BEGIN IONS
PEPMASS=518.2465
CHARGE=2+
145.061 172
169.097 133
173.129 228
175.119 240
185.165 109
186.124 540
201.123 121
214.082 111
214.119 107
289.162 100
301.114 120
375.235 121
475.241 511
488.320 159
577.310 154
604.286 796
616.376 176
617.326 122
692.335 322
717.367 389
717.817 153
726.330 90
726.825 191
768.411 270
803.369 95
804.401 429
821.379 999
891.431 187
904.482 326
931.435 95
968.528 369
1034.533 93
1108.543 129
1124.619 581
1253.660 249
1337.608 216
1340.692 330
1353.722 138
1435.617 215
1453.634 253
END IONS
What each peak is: y1 at 175.119, y2 at 289.162, y3 at 475.241, y4 at 604.286, y5 at 717.367, y6 at 804.401, y7 at 891.431, b2 at 145.061, y8-17 at 931.435, b3-18 at 214.082, b4-18 at 301.114
Peptide: SGSSLEWNR (very high)
Mods: none | Monoisotopic mass: 1034.4781 Da | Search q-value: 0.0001 | Protein: Protein TANC1 (Tanc1, Q0VGY8) | Species: Mus musculus | Stretches of unproven order: S1-G2

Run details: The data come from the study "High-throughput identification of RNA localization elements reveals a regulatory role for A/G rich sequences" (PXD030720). The sample originates from Mus musculus. The study identifies RNA sequence elements in mouse 3′ UTRs that direct transcripts to neurites, using a massively parallel reporter assay in neuronal cell lines. Proteins binding the identified localization elements were found by pull-down with desthiobiotinylated RNA probes from lysates of differentiated CAD or N2a cells, followed by LC-MS/MS. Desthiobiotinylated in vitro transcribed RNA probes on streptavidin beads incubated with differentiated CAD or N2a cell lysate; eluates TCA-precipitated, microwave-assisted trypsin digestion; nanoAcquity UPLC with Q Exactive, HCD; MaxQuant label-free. The sample: material: RNA pull-down eluate from differentiated neuronal cell lysate; extract: desthiobiotinylated RNA affinity purification. The sample was digested using trypsin. Spectrometer: Q Exactive HF. Fragment m/z values are singly charged equivalents where a charge could be assigned, and as recorded otherwise.